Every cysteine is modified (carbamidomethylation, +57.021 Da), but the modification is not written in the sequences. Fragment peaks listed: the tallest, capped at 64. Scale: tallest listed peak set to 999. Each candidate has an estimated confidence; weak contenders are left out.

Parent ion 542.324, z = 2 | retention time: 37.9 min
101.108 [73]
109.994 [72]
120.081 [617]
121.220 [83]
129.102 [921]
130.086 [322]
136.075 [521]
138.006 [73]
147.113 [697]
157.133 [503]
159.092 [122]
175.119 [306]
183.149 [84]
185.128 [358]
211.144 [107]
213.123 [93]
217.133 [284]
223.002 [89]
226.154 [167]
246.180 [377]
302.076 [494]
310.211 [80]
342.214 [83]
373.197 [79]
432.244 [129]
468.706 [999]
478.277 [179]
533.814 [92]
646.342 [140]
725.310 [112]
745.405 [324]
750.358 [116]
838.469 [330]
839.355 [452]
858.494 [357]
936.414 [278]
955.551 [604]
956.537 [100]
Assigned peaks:
- 129.10: y1-H2O
- 147.11: y1
- 955.55: y9
- 246.18: y2
- 858.49: y8
- 838.47: b8
- 745.41: y7
- 130.09: y1-NH3
- 478.28: y9++
- 226.15: b2
- 646.34: y6
- 432.24: y4
- 533.81: precursor-NH3++
- 310.21: int. PLV
- 101.11: a1
Rank 1: KPLVVDGEVK
Certainty: 99%
Mods: none
Elemental formula: C49H86N12O15
Calculated monoisotopic mass: 1082.6336 Da
Share of listed intensity explained: 44%
Cleavages seen: 7 of 9
From protein: dITP/XTP pyrophosphatase (BSQ49_03790, A0A3Q8C960)
Residues: 130-139
Measured neutral mass: 1082.633 Da

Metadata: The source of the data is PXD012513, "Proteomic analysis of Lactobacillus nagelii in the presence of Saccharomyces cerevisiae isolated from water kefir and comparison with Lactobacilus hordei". The sample: organism: Liquorilactobacillus hordei; strain: TMW 1.1822; material: whole culture cells; treatment: none (single culture); time: 10 hour; medium: water kefir medium. Enzyme: trypsin. The instrument in this experiment was Q Exactive HF; ions were fragmented by HCD.